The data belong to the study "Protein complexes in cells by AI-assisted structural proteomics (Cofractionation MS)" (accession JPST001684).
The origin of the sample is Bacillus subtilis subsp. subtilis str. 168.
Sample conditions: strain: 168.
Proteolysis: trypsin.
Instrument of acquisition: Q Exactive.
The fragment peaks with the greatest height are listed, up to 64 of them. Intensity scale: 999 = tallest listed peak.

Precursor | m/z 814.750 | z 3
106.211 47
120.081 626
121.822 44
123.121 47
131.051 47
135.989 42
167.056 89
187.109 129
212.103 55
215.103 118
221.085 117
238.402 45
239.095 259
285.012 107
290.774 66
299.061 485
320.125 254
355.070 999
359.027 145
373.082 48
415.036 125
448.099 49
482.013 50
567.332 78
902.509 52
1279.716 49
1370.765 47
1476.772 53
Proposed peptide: DGFVM(ox)GEGAGIIVLEELEHALAR, 60% / another sequence or form, 40%
Annotated peaks: Imm-F = 120.08 | b3+ = 320.13 | y5+ = 567.33 | y11+ = 1279.72